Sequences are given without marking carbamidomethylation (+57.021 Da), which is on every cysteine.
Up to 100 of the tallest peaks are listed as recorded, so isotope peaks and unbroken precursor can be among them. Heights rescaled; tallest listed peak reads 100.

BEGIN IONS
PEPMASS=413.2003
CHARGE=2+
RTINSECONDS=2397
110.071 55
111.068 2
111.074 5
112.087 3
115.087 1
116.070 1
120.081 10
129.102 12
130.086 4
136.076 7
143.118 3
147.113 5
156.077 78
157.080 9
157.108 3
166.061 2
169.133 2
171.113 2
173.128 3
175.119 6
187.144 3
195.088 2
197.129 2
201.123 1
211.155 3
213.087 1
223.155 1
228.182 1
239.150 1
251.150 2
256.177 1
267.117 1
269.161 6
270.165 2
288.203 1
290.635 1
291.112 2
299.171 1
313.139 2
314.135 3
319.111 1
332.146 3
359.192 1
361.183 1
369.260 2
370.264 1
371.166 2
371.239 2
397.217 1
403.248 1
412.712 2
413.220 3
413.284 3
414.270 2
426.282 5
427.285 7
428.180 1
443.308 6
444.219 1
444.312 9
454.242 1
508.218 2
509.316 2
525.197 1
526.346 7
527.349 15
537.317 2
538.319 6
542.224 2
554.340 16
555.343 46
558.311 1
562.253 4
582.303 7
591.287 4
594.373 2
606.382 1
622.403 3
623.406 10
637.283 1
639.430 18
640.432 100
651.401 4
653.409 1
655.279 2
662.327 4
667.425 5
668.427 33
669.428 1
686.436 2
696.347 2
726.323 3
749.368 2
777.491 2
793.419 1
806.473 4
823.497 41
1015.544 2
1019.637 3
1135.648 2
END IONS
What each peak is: 175.12: y1; 361.18: y3; 508.22: y4; 726.32: y6; 171.11: b2; 157.11: y1-H2O; 444.22: y4-CH4SO; 591.29: y5-CH4SO; 662.33: y6-CH4SO; 143.12: a2; 112.09: imm(R-NH3); 120.08: imm(F)
Putative peptide: VAFM[Oxidation]EGR - 90%
Mods: oxidation on M4 | Chemical formula: C35H56N10O11S | Error: +1.2 ppm | Matched intensity: 6% | Measured neutral mass: 824.386 Da | Order taken from the database: E5-G6

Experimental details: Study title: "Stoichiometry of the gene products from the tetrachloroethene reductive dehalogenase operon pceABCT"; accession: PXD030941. Enzyme used for proteolysis: trypsin. Analysis was carried out on Orbitrap Exploris 480.